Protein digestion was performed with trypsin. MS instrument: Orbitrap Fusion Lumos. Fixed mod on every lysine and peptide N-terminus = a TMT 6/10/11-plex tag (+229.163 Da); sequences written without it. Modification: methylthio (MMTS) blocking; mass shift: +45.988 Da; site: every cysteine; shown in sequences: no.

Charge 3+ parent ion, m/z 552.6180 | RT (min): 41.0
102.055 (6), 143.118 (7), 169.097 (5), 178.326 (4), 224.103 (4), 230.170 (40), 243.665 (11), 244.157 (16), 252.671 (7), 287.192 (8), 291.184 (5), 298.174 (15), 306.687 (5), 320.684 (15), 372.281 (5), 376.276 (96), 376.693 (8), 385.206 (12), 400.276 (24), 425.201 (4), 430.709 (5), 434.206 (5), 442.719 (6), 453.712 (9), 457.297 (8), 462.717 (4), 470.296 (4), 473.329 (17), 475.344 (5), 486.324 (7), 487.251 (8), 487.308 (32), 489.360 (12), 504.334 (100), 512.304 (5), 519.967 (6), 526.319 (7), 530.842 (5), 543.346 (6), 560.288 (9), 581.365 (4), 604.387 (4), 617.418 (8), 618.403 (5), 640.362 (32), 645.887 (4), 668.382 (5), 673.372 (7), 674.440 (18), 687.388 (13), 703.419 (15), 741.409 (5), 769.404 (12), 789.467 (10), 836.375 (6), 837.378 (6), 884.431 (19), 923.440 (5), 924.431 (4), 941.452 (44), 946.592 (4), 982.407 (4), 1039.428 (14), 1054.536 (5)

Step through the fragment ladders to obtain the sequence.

For precursor m/z 552.6180 and charge 3+: neutral mass 1654.832 Da.

y series, C-terminal residue first, counted from water plus a proton (19.018):
y1 376.276: +357.258 = K(+229.16)
y2 504.334: +128.058 = Q
y3 617.418: +113.084 = L/I
y4 674.440: +57.022 = G
y5 789.467: +115.027 = D
Remaining mass between the last y ion and MH+: 866.37 = an open gap

The b series goes from the N-terminus, and its starting value is a proton (1.007):
b1 287.192: +286.185 = G with the terminal +229.16
b2 400.276: +113.084 = L/I
b3 457.297: +57.021 = G
b 982.407: +525.110 = an open gap
b 1039.428: +57.021 = G
Remaining mass between the last b ion and MH+ - H2O: 598.40 = an open gap

Across the two ladders, b 457.297 to the complement of y 789.467: 410.08 = an open gap

Sequence with mass gaps: GLG<gap 410.08>DGLQK. Read L as L or I.

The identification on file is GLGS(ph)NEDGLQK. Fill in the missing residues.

S(ph)NE weighs 410.084, for the gap of 410.08.
The peptide's calculated mass is 1654.833 Da.

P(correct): 99%
Fragment assignments: 376.276 = y1, 504.334 = y2, 252.671 = y2++, 617.418 = y3, 674.440 = y4, 789.467 = y5, 287.192 = b1, 400.276 = b2, 457.297 = b3, 982.407 = b7, 1039.428 = b8, 486.324 = y2-H2O, 487.308 = y2-NH3, 244.157 = y2-NH3++, 526.319 = b4-H3PO4, 640.362 = b5-H3PO4, 769.404 = b6-H3PO4, 884.431 = b7-H3PO4, 941.452 = b8-H3PO4, 1054.536 = b9-H3PO4, 372.281 = a2, 102.055 = E immonium, 230.170 = whole tag